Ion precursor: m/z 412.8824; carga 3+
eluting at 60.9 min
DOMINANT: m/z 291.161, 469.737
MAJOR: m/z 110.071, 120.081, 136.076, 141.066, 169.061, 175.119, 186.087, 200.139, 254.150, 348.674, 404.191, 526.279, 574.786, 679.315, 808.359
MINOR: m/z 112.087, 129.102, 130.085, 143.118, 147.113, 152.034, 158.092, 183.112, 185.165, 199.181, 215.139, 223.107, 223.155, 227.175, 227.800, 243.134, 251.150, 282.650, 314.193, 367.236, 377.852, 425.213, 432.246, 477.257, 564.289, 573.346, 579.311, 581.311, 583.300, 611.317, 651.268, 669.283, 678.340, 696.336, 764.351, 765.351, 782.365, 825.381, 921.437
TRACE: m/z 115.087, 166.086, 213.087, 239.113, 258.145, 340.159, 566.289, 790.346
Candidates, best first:
* ANILEDSYRR	99%
Mods: none; Molecular formula: C52H85N17O18; Share of listed intensity explained: 63%; Bond coverage: 7 of 9; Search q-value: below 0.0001; Taxon: Mus musculus; Measured neutral mass: 1235.625 Da
Peak identities: immonium R-NH3 (112.087); immonium Y (136.076); a2 (158.092); b2-NH3 (169.061); y1 (175.119); b2 (186.087); int(IL-CO) (199.181); int(LE-CO) (215.139); int(IL) (227.175); int(LE) (243.134); y4-NH3(2+) (282.650); y4(2+) (291.161); y2-NH3 (314.193); y5-NH3(2+) (340.159); y5(2+) (348.674); y6-H2O(2+) (404.191); y7(2+) (469.737); y3-NH3 (477.257); y8(2+) (526.279); y4-NH3 (564.289); y9-NH3(2+) (574.786); y4 (581.311); y9(2+) (583.300); y5-NH3 (679.315); y5 (696.336); y6-NH3 (808.359); y6 (825.381); y7-NH3 (921.437)

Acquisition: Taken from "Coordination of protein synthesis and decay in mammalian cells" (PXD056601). Source species: Mus musculus. Protease for the digest: trypsin. The instrument in this experiment was Orbitrap Exploris 480; ions were fragmented by HCD.